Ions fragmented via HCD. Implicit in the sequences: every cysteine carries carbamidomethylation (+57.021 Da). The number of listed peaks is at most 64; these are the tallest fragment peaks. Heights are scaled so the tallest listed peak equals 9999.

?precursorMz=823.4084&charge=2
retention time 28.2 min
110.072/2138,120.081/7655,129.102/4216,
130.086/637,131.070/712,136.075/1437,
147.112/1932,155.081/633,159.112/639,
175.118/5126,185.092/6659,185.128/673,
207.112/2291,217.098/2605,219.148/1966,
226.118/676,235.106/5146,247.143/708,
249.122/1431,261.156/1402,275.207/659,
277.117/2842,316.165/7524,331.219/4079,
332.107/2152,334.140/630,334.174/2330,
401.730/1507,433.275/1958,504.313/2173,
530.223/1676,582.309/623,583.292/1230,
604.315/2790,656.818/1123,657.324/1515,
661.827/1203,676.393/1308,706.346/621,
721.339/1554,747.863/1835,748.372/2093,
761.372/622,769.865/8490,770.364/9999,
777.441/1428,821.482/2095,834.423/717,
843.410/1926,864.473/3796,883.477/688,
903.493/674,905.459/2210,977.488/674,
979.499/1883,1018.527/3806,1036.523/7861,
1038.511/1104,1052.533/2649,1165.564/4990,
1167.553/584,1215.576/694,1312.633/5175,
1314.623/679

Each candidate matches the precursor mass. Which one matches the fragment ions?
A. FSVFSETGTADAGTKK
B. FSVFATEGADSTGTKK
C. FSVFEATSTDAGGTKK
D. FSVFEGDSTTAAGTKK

D; FSVFEGDSTTAAGTKK. How many b and y ions match? 11 for A, 10 for B, 11 for C and 16 for D.

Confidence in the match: very high
Peaks accounted for: Imm-F (120.081), y1-H2O (129.102), y1-NH3 (130.086), y1 (147.112), a2 (207.112), b2-H2O (217.098), VF-CO internal (219.148), b2 (235.106), VF internal (247.143), FE-CO internal (249.122), y2 (275.207), FE internal (277.117), b3-H2O (316.165), FEG internal (334.140), b3 (334.174), y4 (433.275), y5 (504.313), y12 2+ (583.292), y13 2+ (656.818), y13 2+ 13C (657.324), y7 (676.393), y14 2+ (706.346), y8 (777.441), y9 (864.473), y10 (979.499), y11 (1036.523), y12 (1165.564), y13 (1312.633)